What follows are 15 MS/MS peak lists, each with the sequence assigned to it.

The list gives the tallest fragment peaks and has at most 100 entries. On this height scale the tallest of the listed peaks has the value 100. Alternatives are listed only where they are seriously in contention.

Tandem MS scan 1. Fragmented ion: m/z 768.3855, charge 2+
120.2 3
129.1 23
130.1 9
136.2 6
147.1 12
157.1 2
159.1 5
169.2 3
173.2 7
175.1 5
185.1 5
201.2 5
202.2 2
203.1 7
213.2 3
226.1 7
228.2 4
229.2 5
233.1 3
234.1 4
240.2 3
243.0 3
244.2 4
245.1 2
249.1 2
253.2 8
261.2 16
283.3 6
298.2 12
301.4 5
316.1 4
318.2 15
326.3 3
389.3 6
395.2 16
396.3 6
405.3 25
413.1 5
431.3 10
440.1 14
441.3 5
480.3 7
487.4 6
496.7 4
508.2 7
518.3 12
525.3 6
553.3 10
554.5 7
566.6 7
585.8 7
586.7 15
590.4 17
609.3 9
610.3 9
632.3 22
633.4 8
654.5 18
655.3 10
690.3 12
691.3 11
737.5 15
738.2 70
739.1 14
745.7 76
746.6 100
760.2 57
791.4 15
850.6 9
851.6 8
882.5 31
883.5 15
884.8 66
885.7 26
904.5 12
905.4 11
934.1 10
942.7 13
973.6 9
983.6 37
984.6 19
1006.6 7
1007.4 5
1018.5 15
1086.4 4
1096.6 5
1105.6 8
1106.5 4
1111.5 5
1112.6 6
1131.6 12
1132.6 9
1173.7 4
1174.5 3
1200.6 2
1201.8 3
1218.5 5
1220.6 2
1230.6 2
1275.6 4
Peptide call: C[+125.0477]PNLTHLNLSGNK (confidence 90%)
Source protein: Acidic leucine-rich nuclear phosphoprotein 32 family member A (ANP32A, P39687)
Explained peaks:
  129.1 y1-H2O
  147.1 y1
  201.2 a1
  244.2 y2-NH3
  261.2 y2
  298.2 a2
  318.2 y3
  326.3 b2
  405.3 y4
  440.1 b3
  518.3 y5
  525.3 a4
  553.3 b4
  632.3 y6
  633.4 y6 isotope
  654.5 y12^2+ or b5
  791.4 b6
  882.5 y8
  883.5 y8 isotope
  904.5 b7
  983.6 y9
  984.6 y9 isotope
  1018.5 b8
  1096.6 y10
  1131.6 b9
  1132.6 b9 isotope
  1200.6 b10-H2O
  1218.5 b10
  1275.6 b11

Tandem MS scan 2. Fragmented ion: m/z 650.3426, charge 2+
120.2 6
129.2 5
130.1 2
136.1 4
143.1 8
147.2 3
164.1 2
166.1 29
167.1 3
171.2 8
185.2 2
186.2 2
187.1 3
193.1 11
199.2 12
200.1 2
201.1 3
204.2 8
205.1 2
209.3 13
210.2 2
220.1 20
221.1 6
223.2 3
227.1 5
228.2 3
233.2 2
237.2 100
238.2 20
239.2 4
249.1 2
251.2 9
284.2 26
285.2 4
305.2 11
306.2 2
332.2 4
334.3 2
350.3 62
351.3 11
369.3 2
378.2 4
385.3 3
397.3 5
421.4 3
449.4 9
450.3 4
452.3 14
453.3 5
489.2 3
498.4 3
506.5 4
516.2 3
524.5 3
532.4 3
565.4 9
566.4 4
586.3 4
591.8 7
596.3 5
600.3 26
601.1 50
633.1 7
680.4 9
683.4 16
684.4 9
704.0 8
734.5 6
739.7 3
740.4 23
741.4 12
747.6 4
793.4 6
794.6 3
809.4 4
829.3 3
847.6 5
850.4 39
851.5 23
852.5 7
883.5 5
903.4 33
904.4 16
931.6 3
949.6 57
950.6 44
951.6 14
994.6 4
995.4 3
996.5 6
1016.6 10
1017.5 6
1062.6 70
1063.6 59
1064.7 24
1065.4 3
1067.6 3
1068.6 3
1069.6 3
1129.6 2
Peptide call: GILLYGPPGC[+125.0477]GK (confidence 90%)
Source protein: Vesicle-fusing ATPase (NSF, P46459)
Explained peaks:
  129.2 y1-H2O
  136.1 imm. Y
  143.1 a2
  147.2 y1
  171.2 b2
  187.1 y2-NH3
  204.2 y2
  284.2 b3
  369.3 a4
  397.3 b4
  452.3 y8^2+
  489.2 y4
  532.4 a5
  565.4 y10^2+
  586.3 y5
  683.4 y6
  684.4 y6 isotope
  740.4 y7
  741.4 y7 isotope
  793.4 b8-H2O
  794.6 b8-H2O isotope
  850.4 b9-H2O
  851.5 b9-H2O isotope
  903.4 y8
  904.4 y8 isotope
  1016.6 y9
  1017.5 y9 isotope
  1129.6 y10

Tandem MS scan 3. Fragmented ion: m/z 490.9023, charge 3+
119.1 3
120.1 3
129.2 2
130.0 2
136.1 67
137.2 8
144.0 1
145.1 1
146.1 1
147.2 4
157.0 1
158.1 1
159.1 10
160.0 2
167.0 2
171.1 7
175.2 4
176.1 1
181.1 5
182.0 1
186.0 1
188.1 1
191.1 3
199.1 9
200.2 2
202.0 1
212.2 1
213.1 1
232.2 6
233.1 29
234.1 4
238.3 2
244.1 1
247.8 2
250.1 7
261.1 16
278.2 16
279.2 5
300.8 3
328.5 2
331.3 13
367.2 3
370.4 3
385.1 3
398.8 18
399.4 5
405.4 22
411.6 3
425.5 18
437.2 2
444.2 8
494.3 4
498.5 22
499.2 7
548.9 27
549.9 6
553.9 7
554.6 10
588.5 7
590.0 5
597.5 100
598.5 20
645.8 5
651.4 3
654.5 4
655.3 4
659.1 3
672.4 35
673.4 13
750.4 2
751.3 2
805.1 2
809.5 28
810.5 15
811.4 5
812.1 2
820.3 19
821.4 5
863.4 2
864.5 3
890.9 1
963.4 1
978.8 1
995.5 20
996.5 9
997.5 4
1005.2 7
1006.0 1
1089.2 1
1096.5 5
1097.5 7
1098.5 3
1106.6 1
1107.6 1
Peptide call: YNPTWHC[+125.0477]IVGR (confidence 90%)
Explained peaks:
  136.1 imm. Y
  159.1 imm. W
  175.2 y1
  232.2 y2
  250.1 a2
  261.1 b2-NH3
  278.2 b2
  331.3 y3
  398.8 y9^3+
  405.4 y6^2+
  444.2 y4
  498.5 y7^2+
  548.9 y8^2+
  597.5 y9^2+
  654.5 y10^2+
  672.4 y5
  673.4 y5 isotope
  809.5 y6
  810.5 y6 isotope
  995.5 y7
  996.5 y7 isotope
  1096.5 y8

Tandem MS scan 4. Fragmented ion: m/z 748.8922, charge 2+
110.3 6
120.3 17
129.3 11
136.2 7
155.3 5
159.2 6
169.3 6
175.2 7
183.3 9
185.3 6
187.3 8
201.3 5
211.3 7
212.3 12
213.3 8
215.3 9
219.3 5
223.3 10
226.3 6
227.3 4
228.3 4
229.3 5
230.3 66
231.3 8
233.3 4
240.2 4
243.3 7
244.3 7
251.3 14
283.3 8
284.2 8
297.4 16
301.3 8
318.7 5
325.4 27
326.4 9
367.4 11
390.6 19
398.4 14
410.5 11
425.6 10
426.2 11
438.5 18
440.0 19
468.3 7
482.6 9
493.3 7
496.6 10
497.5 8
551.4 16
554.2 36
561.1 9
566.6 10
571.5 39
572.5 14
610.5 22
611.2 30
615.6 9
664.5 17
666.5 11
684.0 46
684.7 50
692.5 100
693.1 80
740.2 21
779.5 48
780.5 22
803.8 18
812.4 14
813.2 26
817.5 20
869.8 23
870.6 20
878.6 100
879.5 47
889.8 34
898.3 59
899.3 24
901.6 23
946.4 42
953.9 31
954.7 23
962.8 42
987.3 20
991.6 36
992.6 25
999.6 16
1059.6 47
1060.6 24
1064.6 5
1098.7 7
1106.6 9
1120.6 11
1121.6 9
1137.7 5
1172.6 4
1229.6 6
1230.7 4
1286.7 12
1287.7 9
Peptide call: IPGGIIEDSC[+125.0477]VLR (confidence 90%)
Source protein: T-complex protein 1 subunit gamma (CCT3, P49368)
Explained peaks:
  175.2 y1
  183.3 a2
  211.3 b2
  240.2 a3
  325.4 b4
  438.5 b5
  551.4 b6
  615.6 y10^2+ or y4
  692.5 y12^2+
  740.2 p-H2O^2+
  817.5 y6
  946.4 y7
  1059.6 y8
  1060.6 y8 isotope
  1172.6 y9
  1229.6 y10
  1230.7 y10 isotope
  1286.7 y11
  1287.7 y11 isotope

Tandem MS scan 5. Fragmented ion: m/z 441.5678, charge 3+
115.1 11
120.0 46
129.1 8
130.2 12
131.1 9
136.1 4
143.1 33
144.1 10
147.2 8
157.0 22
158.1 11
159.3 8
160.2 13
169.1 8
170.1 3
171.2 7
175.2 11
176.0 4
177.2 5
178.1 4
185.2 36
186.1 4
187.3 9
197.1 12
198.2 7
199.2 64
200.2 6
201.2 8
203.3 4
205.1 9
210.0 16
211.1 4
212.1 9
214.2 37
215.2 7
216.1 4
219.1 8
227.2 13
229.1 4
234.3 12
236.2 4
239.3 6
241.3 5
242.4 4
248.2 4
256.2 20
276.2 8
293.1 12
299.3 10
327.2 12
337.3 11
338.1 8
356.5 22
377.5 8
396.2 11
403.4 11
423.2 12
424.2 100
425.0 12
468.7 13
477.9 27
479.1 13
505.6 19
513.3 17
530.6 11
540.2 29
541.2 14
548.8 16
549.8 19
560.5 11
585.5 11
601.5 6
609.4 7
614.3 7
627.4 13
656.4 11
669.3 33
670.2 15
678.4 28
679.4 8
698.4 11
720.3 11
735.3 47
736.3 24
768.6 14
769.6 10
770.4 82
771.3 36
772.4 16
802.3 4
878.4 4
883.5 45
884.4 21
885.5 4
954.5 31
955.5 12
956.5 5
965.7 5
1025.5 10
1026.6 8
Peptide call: ILAAALTEC[+125.0477]HR (confidence 90%)
Source protein: Ran GTPase-activating protein 1 (RANGAP1, P46060)
Explained peaks:
  175.2 y1
  199.2 a2
  227.2 b2
  477.9 y7^2+
  513.3 y8^2+
  540.2 y3
  548.8 y9^2+
  669.3 y4
  670.2 y4 isotope
  770.4 y5
  771.3 y5 isotope
  883.5 y6
  884.4 y6 isotope
  954.5 y7
  955.5 y7 isotope
  1025.5 y8

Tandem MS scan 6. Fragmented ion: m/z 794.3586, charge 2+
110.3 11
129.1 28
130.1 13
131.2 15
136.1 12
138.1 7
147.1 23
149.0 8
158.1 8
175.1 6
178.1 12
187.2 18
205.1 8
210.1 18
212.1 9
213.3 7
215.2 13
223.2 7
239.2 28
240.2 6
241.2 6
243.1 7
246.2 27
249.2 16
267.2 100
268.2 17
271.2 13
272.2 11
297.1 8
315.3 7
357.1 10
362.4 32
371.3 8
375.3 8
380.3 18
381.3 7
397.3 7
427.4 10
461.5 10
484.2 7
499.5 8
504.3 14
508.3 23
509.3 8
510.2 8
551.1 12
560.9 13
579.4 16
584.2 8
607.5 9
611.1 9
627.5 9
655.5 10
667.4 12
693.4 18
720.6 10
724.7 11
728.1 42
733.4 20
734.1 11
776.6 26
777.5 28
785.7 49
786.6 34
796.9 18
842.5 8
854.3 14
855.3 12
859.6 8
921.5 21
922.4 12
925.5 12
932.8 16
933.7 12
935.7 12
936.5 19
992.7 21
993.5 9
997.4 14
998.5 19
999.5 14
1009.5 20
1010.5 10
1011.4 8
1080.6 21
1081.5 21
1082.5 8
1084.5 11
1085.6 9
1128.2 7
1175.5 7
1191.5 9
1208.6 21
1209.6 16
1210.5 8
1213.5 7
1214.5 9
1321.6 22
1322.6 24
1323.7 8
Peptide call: HELQANC[+125.0477]YEEVK (confidence 90%)
Source protein: Cofilin-1 (CFL1, P23528)
Explained peaks:
  129.1 y1-H2O
  136.1 imm. Y
  147.1 y1
  239.2 a2
  246.2 y2
  249.2 b2-H2O
  267.2 b2
  362.4 b3-H2O
  375.3 y3
  380.3 b3
  504.3 y4
  508.3 b4
  509.3 b4 isotope
  579.4 b5
  667.4 y5
  693.4 b6
  785.7 p-H2O^2+
  921.5 b7
  922.4 b7 isotope
  1009.5 y7
  1010.5 y7 isotope
  1080.6 y8
  1084.5 b8
  1085.6 b8 isotope
  1208.6 y9
  1209.6 y9 isotope
  1213.5 b9
  1321.6 y10

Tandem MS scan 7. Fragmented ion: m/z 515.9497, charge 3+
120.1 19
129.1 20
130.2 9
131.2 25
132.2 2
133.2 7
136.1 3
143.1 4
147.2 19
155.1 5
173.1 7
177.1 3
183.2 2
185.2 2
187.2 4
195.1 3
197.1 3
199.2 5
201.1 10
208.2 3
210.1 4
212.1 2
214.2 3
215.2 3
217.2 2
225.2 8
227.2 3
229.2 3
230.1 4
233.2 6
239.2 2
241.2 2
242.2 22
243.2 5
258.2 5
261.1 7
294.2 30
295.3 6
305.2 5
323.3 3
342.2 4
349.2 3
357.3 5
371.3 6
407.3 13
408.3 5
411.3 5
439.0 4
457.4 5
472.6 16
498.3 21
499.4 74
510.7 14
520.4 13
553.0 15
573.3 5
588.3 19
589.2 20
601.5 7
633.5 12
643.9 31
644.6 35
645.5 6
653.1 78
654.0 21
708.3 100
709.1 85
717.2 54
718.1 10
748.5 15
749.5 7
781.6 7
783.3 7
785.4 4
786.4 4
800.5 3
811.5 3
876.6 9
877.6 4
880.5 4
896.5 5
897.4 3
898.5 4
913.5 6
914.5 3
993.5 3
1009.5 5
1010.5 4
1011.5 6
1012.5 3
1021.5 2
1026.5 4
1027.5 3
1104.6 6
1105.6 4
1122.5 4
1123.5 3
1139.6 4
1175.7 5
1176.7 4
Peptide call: LQEAC[+125.0477]KDILLFK (confidence 90%)
Explained peaks:
  120.1 imm. F
  129.1 y1-H2O
  147.2 y1
  214.2 a2
  225.2 b2-NH3
  242.2 b2
  294.2 y2
  371.3 b3
  407.3 y3
  457.4 b7^2+
  472.6 y11-H2O^3+ or y11-NH3^3+
  520.4 y4
  553.0 y8^2+
  588.3 y9^2+
  633.5 y5
  643.9 y10-H2O^2+
  653.1 y10^2+
  717.2 y11^2+
  748.5 y6
  749.5 y6 isotope
  876.6 y7
  877.6 y7 isotope
  913.5 b7
  914.5 b7 isotope
  1026.5 b8
  1027.5 b8 isotope
  1104.6 y8
  1105.6 y8 isotope
  1139.6 b9
  1175.7 y9
  1176.7 y9 isotope

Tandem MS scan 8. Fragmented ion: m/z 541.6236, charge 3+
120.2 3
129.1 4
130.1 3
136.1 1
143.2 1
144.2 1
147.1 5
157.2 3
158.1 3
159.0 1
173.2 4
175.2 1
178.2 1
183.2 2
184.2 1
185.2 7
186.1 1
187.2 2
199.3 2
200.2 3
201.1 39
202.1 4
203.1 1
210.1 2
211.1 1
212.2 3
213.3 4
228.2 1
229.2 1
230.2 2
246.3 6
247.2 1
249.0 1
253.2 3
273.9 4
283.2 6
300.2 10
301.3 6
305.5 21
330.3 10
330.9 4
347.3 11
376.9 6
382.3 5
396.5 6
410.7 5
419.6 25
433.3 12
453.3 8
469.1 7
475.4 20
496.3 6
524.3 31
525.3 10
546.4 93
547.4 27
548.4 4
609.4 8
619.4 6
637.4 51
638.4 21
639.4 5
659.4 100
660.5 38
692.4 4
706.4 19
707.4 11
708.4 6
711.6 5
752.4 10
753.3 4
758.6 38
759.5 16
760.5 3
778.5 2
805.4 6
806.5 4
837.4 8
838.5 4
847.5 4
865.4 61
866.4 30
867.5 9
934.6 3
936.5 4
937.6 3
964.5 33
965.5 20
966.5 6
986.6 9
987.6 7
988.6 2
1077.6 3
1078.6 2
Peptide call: SLHDALC[+125.0477]VLAQTVK (confidence 90%)
Source protein: T-complex protein 1 subunit beta (CCT2, P78371)
Explained peaks:
  129.1 y1-H2O
  147.1 y1
  173.2 a2
  183.2 b2-H2O
  201.1 b2
  246.3 y2
  330.3 y3-NH3 or y6^2+
  347.3 y3
  433.3 b7^2+
  453.3 b4
  475.4 y4
  496.3 a5
  524.3 b5
  525.3 b5 isotope
  546.4 y5
  547.4 y5 isotope
  609.4 a6
  619.4 b6-H2O
  637.4 b6
  638.4 b6 isotope
  659.4 y6
  660.5 y6 isotope
  758.6 y7
  759.5 y7 isotope
  847.5 b7-H2O
  865.4 b7
  866.4 b7 isotope
  964.5 b8
  965.5 b8 isotope
  986.6 y8
  987.6 y8 isotope
  1077.6 b9
  1078.6 b9 isotope

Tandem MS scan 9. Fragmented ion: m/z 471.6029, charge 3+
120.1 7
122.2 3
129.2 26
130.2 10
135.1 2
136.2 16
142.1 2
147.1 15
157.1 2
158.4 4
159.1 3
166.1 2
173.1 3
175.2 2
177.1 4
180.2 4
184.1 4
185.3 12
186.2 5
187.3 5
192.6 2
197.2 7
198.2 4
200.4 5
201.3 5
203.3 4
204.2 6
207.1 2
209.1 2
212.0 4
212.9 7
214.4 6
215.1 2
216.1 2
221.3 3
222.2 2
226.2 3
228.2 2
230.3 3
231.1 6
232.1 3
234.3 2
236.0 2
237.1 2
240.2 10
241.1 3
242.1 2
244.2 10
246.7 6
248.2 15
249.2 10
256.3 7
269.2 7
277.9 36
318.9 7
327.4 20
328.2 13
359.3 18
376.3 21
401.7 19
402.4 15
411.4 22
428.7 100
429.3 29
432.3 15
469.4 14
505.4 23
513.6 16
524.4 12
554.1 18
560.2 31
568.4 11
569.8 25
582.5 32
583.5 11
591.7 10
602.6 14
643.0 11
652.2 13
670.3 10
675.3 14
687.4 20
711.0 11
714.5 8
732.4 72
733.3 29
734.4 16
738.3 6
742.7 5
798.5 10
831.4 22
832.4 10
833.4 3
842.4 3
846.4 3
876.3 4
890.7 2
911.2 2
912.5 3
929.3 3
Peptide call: KKLVIVGDGAC[+125.0477]GK (confidence 90%)
Explained peaks:
  129.2 y1-H2O or b2^2+
  147.1 y1
  204.2 y2
  240.2 b2-NH3
  432.3 y3
  469.4 b4
  560.2 y5
  582.5 b5
  583.5 b5 isotope
  643.0 y12^2+
  675.3 y6
  732.4 y7
  733.3 y7 isotope
  831.4 y8
  832.4 y8 isotope

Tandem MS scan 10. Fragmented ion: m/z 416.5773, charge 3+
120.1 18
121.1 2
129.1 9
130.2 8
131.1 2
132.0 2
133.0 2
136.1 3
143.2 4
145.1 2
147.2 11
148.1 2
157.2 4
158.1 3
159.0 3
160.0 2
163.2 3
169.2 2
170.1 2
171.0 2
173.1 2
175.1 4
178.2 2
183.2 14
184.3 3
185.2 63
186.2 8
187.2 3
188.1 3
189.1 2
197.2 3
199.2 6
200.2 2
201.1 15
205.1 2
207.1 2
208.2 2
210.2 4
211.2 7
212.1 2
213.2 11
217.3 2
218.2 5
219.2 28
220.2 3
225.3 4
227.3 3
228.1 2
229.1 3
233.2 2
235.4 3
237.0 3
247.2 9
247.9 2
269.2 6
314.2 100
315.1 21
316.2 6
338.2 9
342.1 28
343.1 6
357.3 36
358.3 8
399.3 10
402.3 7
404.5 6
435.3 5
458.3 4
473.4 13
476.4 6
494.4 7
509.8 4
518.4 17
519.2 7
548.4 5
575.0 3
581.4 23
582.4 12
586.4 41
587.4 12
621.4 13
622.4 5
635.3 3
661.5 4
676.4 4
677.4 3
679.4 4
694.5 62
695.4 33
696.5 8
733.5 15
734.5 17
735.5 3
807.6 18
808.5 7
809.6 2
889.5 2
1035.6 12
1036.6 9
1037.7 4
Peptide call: VIC[+125.0477]ILSHPIK (confidence 90%)
Source protein: Rab GDP dissociation inhibitor beta (GDI2, P50395)
Explained peaks:
  129.1 y1-H2O
  147.2 y1
  185.2 a2
  213.2 b2
  357.3 y3
  358.3 y3 isotope
  404.5 y7^2+
  476.4 y4-H2O
  494.4 y4
  518.4 y8^2+
  575.0 y9^2+
  581.4 y5
  582.4 y5 isotope
  694.5 y6
  695.4 y6 isotope
  807.6 y7
  808.5 y7 isotope
  1035.6 y8
  1036.6 y8 isotope

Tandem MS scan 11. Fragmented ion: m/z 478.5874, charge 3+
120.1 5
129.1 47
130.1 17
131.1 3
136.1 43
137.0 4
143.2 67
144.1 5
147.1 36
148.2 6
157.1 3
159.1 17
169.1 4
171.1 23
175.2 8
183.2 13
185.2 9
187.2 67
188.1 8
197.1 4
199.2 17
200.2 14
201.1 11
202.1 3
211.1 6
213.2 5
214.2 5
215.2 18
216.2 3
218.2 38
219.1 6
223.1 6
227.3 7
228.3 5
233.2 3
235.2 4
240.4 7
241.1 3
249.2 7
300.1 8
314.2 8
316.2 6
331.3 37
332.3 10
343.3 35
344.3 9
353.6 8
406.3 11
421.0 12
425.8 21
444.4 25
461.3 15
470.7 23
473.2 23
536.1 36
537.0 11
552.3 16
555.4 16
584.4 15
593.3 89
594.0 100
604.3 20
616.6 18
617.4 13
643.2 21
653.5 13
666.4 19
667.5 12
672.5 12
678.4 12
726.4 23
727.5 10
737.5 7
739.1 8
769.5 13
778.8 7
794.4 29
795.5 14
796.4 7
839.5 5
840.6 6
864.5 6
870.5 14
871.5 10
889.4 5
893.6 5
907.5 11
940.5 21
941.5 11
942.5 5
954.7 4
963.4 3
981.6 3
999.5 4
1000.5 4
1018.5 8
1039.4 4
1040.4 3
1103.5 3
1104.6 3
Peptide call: KVAC[+125.0477]IGAWHPAR (confidence 90%)
Explained peaks:
  159.1 imm. W
  175.2 y1
  343.3 y3
  604.3 y10^2+
  653.5 y11^2+
  666.4 y5
  737.5 y6
  794.4 y7
  795.5 y7 isotope
  907.5 y8
  954.7 b8

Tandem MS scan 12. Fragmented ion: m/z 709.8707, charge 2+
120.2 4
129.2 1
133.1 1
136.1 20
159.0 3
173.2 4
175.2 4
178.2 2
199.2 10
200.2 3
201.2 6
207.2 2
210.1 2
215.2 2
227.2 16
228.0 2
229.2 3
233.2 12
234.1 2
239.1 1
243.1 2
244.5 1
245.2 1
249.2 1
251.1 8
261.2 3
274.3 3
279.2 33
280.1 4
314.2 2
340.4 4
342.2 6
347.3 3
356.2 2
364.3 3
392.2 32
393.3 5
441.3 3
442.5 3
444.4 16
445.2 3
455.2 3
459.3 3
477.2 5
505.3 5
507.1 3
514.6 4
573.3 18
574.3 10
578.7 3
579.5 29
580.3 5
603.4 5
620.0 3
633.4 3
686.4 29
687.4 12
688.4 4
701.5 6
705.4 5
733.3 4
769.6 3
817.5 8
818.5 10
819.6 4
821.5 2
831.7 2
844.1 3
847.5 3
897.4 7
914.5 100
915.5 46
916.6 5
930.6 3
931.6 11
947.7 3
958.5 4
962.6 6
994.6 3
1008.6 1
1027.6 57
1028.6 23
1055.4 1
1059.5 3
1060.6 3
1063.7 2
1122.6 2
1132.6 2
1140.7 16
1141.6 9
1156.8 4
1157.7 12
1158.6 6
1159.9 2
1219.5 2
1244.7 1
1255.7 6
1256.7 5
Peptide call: YDLLC[+125.0477]LEGLVR (confidence 90%)
Source protein: Phenylalanine--tRNA ligase beta subunit (FARSB, Q9NSD9)
Explained peaks:
  175.2 y1
  251.1 a2
  261.2 b2-H2O
  274.3 y2
  279.2 b2
  392.2 b3
  393.3 b3 isotope
  444.4 y4
  445.2 y4 isotope
  505.3 b4
  573.3 y5
  686.4 y6
  687.4 y6 isotope
  705.4 a5
  733.3 b5
  818.5 a6
  914.5 y7
  915.5 y7 isotope
  1027.6 y8
  1028.6 y8 isotope
  1122.6 y9-H2O
  1140.7 y9
  1141.6 y9 isotope
  1244.7 b10
  1255.7 y10
  1256.7 y10 isotope

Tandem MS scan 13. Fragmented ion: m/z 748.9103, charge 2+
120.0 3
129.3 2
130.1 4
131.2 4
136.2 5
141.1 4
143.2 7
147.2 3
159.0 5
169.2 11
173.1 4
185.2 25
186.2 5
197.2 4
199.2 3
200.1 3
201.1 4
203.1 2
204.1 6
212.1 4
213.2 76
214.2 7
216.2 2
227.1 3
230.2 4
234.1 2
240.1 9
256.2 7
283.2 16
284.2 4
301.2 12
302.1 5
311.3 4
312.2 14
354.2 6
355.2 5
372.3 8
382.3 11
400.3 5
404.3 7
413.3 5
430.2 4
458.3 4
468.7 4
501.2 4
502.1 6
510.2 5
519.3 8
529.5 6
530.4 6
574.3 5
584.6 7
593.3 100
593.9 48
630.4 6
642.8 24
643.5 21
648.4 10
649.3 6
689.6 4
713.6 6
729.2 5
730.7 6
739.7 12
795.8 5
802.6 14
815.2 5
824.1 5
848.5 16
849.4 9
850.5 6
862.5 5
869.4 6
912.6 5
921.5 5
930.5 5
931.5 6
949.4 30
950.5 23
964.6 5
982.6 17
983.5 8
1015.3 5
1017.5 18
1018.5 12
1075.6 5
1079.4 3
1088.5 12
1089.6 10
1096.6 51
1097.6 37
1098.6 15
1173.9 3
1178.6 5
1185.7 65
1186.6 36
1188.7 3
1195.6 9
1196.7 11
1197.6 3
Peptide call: LVVPASQC[+125.0477]GSLIGK (confidence 90%)
Explained peaks:
  130.1 y1-NH3
  147.2 y1
  185.2 a2
  204.1 y2
  213.2 b2
  312.2 b3
  413.3 y4-NH3
  430.2 y4
  574.3 y6
  593.3 y11^2+
  642.8 y12^2+
  739.7 p-H2O^2+
  930.5 y8
  1017.5 y9
  1018.5 y9 isotope
  1088.5 y10
  1089.6 y10 isotope
  1185.7 y11
  1186.6 y11 isotope

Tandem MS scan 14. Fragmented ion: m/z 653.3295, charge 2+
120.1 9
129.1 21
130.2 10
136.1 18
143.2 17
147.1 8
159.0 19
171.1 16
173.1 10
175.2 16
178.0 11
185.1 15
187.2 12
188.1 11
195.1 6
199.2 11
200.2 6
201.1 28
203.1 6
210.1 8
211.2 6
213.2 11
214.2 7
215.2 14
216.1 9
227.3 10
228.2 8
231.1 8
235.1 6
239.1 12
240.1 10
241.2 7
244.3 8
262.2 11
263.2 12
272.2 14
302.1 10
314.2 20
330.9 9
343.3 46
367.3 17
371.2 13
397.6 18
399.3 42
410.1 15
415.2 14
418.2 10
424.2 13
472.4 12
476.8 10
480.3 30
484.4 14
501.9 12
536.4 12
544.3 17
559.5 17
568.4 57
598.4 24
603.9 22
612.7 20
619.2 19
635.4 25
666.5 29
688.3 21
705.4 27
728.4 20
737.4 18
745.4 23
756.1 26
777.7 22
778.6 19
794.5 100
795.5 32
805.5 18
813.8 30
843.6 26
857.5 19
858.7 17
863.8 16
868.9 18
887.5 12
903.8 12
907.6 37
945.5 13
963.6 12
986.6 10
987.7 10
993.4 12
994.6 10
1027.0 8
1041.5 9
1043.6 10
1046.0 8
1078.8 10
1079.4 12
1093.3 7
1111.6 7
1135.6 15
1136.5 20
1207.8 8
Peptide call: VAC[+125.0477]IGAWHPAR (confidence 90%)
Explained peaks:
  143.2 a2
  159.0 imm. W
  171.1 b2
  175.2 y1
  343.3 y3
  371.2 a3
  399.3 b3
  480.3 y4
  484.4 a4
  568.4 y9^2+
  603.9 y10^2+
  666.5 y5
  737.4 y6
  794.5 y7
  795.5 y7 isotope
  907.6 y8
  945.5 b8-H2O
  963.6 b8
  1135.6 y9

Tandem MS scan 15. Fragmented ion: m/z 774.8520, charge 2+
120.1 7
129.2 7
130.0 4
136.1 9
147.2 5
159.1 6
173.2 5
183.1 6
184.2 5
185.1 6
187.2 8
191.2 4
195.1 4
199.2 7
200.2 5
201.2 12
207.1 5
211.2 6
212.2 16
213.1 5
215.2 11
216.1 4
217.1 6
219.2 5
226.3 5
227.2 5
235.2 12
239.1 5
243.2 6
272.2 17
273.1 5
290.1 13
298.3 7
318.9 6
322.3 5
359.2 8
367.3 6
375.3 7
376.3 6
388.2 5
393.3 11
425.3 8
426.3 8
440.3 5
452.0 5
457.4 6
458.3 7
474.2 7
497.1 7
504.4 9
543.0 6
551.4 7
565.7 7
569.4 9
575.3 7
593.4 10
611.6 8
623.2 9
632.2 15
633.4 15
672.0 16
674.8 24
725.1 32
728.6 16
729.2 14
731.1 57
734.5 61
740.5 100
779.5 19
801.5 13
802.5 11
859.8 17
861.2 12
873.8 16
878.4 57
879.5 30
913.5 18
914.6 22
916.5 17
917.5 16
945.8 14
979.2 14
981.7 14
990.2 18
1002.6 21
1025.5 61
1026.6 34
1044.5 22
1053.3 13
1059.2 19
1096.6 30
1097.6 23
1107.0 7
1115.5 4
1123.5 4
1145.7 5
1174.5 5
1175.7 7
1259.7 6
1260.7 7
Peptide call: MSAYAFFVQTC[+125.0477]R (confidence 90%)
Source protein: High mobility group protein B3 (HMGB3, O15347)
Explained peaks:
  120.1 imm. F
  136.1 imm. Y
  191.2 a2
  201.2 b2-H2O
  219.2 b2
  272.2 b3-H2O
  290.1 b3
  425.3 a4
  504.4 y3
  632.2 y4
  731.1 y5
  878.4 y6
  879.5 y6 isotope
  1025.5 y7
  1026.6 y7 isotope
  1096.6 y8
  1097.6 y8 isotope
  1259.7 y9

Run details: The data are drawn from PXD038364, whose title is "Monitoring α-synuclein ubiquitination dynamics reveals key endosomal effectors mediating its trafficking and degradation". Sample species: Homo sapiens. The protein sample was treated with trypsin for digestion. Expect fragment mass errors of up to 0.5 m/z.